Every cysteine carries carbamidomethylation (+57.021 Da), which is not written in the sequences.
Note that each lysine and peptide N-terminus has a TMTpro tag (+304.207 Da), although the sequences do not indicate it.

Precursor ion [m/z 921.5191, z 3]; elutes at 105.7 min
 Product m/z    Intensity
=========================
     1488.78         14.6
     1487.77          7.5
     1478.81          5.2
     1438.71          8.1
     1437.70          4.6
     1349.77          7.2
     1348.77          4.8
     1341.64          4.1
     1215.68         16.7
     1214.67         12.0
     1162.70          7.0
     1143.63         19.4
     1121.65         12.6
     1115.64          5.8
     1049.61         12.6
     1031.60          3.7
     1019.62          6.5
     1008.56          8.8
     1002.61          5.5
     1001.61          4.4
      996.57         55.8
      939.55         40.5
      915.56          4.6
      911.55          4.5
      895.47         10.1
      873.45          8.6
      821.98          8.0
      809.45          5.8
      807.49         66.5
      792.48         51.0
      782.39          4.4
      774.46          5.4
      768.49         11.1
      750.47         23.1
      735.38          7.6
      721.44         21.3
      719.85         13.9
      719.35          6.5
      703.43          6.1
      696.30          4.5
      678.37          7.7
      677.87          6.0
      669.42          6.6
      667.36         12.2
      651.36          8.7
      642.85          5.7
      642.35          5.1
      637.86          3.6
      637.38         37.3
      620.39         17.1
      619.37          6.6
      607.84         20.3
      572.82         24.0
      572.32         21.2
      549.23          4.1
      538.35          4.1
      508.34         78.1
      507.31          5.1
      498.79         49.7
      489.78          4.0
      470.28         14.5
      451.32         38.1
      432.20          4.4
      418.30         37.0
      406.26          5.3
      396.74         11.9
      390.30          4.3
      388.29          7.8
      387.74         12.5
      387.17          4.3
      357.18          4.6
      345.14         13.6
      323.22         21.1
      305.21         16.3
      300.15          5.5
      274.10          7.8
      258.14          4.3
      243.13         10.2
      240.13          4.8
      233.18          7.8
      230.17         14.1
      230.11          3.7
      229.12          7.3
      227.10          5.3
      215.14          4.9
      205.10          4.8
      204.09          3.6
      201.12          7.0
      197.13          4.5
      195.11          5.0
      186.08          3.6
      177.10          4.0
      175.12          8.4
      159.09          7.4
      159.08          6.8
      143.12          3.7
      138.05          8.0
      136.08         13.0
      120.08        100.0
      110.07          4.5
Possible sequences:
1. TTLTAFGFASADLIEIGLEGK (prob. 0.99)
Modified residues: only the fixed ones
Calculated mass: 2761.5399 Da
Matched intensity: 57%
Residues whose order the peaks leave open: S10-D12, E15-I16
Fragment annotation:
immonium F	120.08
internal AS	159.08
internal FG-CO	177.10
internal TL-H2O	197.13
internal DL-CO	201.12
internal FG	205.10
internal TL	215.14
internal DL	229.12
internal ASA	230.11
internal IE	243.13
internal SAD	274.10
internal ADL	300.15
whole tag	305.21
internal ASAD	345.14
internal GLEG	357.18
b_1	406.26
y_1	451.32
b_2	507.31
y_2	508.34
y_3-H2O	619.37
b_3	620.39
y_3	637.38
b_4-H2O	703.43
b_4	721.44
y_4	750.47
b_5-H2O	774.46
b_5	792.48
y_5	807.49
a_6	911.55
b_6	939.55
b_7	996.57
y_7-H2O	1031.60
y_7	1049.61
a_8	1115.64
b_8	1143.63
y_8	1162.70
b_9	1214.67
b_9 isotope	1215.68
b_12	1487.77

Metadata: Sample from Homo sapiens. The peptides come from proteins digested with trypsin. Measured on Orbitrap Exploris 480 (HCD).